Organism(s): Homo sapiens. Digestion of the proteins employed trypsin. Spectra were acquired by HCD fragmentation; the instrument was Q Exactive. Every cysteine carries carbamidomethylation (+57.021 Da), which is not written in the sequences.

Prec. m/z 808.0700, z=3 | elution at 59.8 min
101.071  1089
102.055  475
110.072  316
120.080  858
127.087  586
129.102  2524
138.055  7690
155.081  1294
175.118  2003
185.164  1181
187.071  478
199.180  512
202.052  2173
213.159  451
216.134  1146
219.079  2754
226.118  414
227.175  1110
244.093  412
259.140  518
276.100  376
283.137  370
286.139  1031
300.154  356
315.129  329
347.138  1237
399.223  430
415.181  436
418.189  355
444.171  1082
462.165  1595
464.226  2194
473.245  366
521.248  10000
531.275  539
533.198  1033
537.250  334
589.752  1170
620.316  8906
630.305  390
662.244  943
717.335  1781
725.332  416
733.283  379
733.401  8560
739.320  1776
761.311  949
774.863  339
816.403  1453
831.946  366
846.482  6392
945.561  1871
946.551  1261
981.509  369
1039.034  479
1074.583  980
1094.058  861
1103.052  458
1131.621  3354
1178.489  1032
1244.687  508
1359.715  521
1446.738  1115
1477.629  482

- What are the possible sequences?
  AM[+15.9949]QDAEVSKSDIGEVILVGGMTR
Reliability: firm, 99%

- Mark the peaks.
  101.071 -> Imm-Q, 102.055 -> Imm-E, 155.081 -> b2-CH4SO, 175.118 -> y1, 185.164 -> internal-VI-CO, 187.071 -> internal-DA, 199.180 -> internal-IL-CO, 213.159 -> internal-VI, 216.134 -> internal-SK, 219.079 -> b2, 227.175 -> internal-IL, 244.093 -> internal-QD, 259.140 -> y2-NH3, 276.100 -> internal-M[+15.9949]Q, 283.137 -> b3-CH4SO, 286.139 -> internal-DIG, 300.154 -> internal-AEV, 315.129 -> internal-QDA, 347.138 -> b3, 399.223 -> internal-IGEV, 415.181 -> internal-DAEV, 418.189 -> internal-SKSD, 444.171 -> internal-QDAE, 462.165 -> b4, 464.226 -> y4, 521.248 -> y5, 533.198 -> b5, 589.752 -> b11(2+), 620.316 -> y6, 662.244 -> b6, 733.401 -> y7, 739.320 -> b14(2+), 761.311 -> b7, 846.482 -> y8, 945.561 -> y9, 1074.583 -> y10, 1094.058 -> y21-NH3(2+), 1131.621 -> y11, 1178.489 -> b11, 1244.687 -> y12, 1359.715 -> y13, 1446.738 -> y14, 1477.629 -> b14